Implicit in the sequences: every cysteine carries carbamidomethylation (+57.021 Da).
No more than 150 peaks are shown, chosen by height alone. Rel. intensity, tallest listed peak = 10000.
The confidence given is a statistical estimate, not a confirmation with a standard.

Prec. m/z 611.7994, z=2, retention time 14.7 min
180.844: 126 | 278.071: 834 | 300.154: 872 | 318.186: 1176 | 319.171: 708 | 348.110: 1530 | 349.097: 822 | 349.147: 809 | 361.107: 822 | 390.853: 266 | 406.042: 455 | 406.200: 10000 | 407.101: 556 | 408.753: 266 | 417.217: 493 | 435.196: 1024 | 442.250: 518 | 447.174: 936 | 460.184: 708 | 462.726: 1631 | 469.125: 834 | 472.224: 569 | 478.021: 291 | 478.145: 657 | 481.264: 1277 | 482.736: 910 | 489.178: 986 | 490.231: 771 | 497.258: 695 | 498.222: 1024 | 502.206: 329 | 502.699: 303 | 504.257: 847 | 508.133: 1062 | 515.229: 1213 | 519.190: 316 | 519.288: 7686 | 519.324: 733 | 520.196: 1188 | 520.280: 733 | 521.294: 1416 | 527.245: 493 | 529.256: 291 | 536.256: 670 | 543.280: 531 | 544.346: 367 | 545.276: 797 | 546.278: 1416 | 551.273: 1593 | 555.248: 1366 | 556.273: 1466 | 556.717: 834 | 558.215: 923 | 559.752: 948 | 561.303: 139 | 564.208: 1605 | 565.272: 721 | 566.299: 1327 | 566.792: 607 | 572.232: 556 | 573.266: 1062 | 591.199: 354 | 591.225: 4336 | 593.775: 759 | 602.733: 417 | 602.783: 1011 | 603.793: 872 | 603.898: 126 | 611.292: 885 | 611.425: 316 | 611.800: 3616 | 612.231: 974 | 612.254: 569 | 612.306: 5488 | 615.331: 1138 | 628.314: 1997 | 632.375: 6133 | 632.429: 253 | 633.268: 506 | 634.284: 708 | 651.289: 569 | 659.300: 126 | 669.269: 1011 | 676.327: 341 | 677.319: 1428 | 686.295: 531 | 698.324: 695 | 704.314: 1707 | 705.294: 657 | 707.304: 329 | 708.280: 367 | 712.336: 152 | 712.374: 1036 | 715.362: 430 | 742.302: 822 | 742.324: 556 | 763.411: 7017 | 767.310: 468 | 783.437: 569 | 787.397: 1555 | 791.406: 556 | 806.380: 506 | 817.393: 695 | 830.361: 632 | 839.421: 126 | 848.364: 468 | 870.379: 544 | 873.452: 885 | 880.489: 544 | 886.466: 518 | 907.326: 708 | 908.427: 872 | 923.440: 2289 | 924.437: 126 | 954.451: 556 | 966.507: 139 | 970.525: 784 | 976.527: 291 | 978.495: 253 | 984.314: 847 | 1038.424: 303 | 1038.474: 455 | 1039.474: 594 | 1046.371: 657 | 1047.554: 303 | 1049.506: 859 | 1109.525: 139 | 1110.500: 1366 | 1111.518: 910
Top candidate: IADCMLISGSR
Estimated confidence: high
Precursor error: -0.3 ppm | Bond coverage: 7 of 10 | Source protein: Calcium-transporting ATPase 2 (PMC1, P38929) | Organism: Saccharomyces cerevisiae
Marked peaks:
b3	300.15
y3	319.17
y4	406.20
internal-DCM	407.10
b4	460.18
y5	519.29
b5	591.23
p(2+)	611.80
y6	632.38
b6-H2O	686.30
b6	704.31
y7	763.41
b7	817.39
y8	923.44
y8 isotope	924.44
y9	1038.47

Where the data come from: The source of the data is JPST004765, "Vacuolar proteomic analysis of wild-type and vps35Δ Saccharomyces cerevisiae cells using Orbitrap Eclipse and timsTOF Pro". Organism of origin: Saccharomyces cerevisiae. Vacuoles isolated from stationary-phase yeast cells; label-free LC-MS/MS acquired on Orbitrap Eclipse and timsTOF Pro for cross-validation. Conditions of this sample: strain: BY4741; material: isolated vacuoles; genotype: wild type; time: stationary phase. Digested with trypsin.